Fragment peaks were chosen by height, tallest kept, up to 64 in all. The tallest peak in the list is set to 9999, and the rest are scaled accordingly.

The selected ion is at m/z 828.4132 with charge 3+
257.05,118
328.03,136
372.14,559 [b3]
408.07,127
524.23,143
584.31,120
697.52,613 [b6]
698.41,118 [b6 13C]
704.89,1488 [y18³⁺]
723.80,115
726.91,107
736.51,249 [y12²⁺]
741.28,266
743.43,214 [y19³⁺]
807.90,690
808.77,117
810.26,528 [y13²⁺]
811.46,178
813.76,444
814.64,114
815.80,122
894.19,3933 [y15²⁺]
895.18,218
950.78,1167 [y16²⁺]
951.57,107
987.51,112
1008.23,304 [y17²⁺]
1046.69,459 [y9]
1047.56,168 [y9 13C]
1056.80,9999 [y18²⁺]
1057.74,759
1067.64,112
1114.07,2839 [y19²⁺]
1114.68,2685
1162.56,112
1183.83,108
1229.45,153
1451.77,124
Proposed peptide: (+26)-TEDPDLPAFYFDPLINPISHR, outside chance, 35%
Neutral mass: 2482.218 Da

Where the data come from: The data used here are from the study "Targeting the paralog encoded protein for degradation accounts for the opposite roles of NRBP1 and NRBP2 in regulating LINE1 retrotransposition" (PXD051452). In terms of species, the sample is from Homo sapiens. Conditions of this sample: strain: MCF-7; material: cells; extract: immunoprecipitate, in-gel trypsin digest. Digestion was done with trypsin. Fragments were measured at unit resolution, so match them within 0.5 m/z.